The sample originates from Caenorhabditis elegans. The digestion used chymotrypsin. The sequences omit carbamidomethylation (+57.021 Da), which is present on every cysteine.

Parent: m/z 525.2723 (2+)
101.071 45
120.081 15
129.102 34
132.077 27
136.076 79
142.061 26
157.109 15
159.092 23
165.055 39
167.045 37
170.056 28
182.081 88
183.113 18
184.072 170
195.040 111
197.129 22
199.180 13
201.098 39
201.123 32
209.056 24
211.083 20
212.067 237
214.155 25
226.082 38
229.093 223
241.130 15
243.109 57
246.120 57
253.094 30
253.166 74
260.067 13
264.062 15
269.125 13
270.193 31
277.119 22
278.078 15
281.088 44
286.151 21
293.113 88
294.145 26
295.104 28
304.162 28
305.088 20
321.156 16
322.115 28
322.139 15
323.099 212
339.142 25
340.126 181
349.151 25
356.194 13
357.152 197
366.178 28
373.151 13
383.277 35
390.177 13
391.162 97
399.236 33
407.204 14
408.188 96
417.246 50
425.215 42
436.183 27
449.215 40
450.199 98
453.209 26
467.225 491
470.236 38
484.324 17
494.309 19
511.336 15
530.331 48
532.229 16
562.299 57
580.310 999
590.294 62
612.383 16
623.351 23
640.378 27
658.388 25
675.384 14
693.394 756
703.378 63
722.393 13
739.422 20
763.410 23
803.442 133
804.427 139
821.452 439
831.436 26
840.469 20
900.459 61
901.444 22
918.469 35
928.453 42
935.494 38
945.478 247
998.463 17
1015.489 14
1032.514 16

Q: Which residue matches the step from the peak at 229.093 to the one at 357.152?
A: Delta = 128.059; match: glutamine (Q) (residue mass 128.059).

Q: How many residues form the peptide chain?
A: A total of 8 residues.

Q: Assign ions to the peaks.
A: 182.08 -> y1 +Y, 467.23 -> y3 +RE, 580.31 -> y4 +I, 693.39 -> y5 +I, 821.45 -> y6 +Q, 935.49 -> y7 +N, 229.09 -> b2 +NN, 357.15 -> b3 +Q, 470.24 -> b4 +I, 739.42 -> b6 +IR, 293.11 -> y2-H2O, 449.22 -> y3-H2O, 450.20 -> y3-NH3, 562.30 -> y4-H2O, 675.38 -> y5-H2O, 803.44 -> y6-H2O, 804.43 -> y6-NH3, 918.47 -> y7-NH3, 211.08 -> b2-H2O, 212.07 -> b2-NH3, 339.14 -> b3-H2O, 340.13 -> b3-NH3, 453.21 -> b4-NH3, 722.39 -> b6-NH3, 201.10 -> a2, 243.11 -> int(NQ), 270.19 -> int(IR), 286.15 -> int(RE), 356.19 -> int(NQI), 383.28 -> int(IIR), 399.24 -> int(IRE), 511.34 -> int(QIIR), 101.07 -> Q immonium, 136.08 -> Y immonium

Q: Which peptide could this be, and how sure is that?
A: NNQIIREY [99%]

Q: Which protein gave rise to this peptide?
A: U3 small nucleolar RNA-associated protein 13 C-terminal domain-containing protein (CELE_Y53C12B.1, O18215), residues 80 to 87.

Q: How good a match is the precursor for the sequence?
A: The calculated m/z comes out at 525.2724, for an error of -0.1 ppm.